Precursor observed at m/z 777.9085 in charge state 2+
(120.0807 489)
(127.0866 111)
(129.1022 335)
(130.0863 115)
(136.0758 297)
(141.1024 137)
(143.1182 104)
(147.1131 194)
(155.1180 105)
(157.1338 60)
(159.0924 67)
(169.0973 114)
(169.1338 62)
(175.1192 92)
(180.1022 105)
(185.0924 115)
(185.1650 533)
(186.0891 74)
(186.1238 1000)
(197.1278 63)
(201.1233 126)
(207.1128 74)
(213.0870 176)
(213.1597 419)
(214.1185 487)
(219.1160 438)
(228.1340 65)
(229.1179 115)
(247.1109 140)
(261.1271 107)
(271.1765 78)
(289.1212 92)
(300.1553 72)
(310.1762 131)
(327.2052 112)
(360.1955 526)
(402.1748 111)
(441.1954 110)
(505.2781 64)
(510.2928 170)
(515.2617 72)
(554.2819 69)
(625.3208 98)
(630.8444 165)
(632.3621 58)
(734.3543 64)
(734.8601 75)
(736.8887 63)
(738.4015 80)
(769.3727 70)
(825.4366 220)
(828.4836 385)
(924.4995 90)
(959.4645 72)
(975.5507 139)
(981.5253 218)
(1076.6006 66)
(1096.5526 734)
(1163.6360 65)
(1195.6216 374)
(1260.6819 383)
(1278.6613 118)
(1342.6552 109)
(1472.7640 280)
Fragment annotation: y1 at 147.1131 | y2 at 310.1762 | y4 at 510.2928 | y5 at 625.3208 | y6 at 738.4015 | y7 at 825.4366 | y8 at 924.4995 | y9 at 981.5253 | y10 at 1096.5526 | y11 at 1195.6216 | y12 at 1342.6552 | b2 at 213.1597 | b3 at 360.1955 | y1-H2O at 129.1022 | y1-NH3 at 130.0863 | y12-CH4SO at 1278.6613 | a2 at 185.1650 | Imm-Y at 136.0758
Peptide call: VIM(ox)VN(deam)GVSLDSLYK
Chance of being right: 0.99
Mods: oxidation on M3 and deamidation on N5
Calculated mass: 1553.8011 Da
Mass error: +0.9 ppm
Share of listed intensity explained: 40%
Bond coverage: 11 of 13
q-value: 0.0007
Neutral mass: 1553.802 Da
Stretches of unproven order: V1-I2, S11-L12

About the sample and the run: Conditions of this sample: organism: Metallosphaera javensis; material: whole cells; treatment: none (host monoculture). Peptides were generated by digestion with trypsin. Mass spectrometer Orbitrap Exploris 480, fragmentation HCD.